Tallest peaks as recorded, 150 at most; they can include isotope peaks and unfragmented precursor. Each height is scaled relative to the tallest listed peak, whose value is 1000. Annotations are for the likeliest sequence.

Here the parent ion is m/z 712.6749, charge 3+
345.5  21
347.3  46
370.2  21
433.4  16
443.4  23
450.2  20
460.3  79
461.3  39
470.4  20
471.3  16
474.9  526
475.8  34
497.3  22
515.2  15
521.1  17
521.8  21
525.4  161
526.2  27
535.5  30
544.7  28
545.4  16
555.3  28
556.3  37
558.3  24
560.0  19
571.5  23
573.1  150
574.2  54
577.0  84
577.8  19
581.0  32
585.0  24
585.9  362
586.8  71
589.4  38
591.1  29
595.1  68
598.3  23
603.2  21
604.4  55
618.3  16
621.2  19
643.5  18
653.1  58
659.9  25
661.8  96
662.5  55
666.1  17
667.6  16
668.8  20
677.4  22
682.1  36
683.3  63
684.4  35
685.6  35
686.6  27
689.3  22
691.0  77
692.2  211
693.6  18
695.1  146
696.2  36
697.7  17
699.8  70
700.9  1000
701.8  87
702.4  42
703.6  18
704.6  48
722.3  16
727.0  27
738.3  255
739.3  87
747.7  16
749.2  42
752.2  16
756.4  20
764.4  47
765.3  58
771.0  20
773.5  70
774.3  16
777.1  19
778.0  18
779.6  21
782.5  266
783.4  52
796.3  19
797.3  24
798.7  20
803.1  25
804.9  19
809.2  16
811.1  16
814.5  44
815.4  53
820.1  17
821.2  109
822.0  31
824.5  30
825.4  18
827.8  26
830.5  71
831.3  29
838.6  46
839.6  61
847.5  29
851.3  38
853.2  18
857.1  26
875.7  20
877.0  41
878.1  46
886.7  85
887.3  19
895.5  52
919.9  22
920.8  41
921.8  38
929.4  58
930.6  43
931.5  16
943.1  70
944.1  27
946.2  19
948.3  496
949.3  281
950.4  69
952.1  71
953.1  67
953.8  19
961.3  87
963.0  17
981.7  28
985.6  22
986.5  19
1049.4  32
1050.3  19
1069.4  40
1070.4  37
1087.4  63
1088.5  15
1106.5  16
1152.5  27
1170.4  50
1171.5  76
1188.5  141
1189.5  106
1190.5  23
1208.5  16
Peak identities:
589.4 → y_5+
738.3 → y_6+
851.3 → y_7+
948.3 → y_8+
474.9 → y_8++
1049.4 → y_9+
525.4 → y_9++
661.8 → y_12++
782.5 → y_14++
961.3 → y_17++
573.1 → b_5+
814.5 → b_7+
929.4 → b_8+
1087.4 → b_10+
1188.5 → b_11+
585.9 → b_11-H2O++
574.2 → b_5+ isotope
739.3 → y_6+ isotope
930.6 → b_8+ isotope
949.3 → y_8+ isotope
1050.3 → y_9+ isotope
1088.5 → b_10+ isotope
1189.5 → b_11+ isotope
Interpretation: TNMLLQLDGTTPIC(mmts)EDIGR
P(correct): 0.99
Chemical formula: C88H150N24O31S3
Explained intensity: 38%
Bond coverage: 9 of 18
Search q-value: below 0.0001
Protein match: Mitochondrial-processing peptidase subunit beta (BEMITA_LOCUS2702, A0A9P0C9D3)
Residues: 394-412
Species: Bemisia tabaci
Neutral mass: 2135.003 Da

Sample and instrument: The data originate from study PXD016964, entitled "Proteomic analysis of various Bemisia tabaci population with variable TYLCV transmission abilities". The specimen is from Bemisia tabaci. Adults ground in liquid nitrogen, TCA-acetone precipitation, urea solubilisation, DTT reduction, MMTS blocking, trypsin digestion, SPE desalting; nanoLC C18 on LTQ Orbitrap Velos, top-10 DDA, triplicate injections with blanks. Sample conditions: material: whole adult insects; medium: cotton seedlings. The peptides come from proteins digested with trypsin. The instrument was LTQ Orbitrap Velos. Fragment tolerance: 0.5 m/z.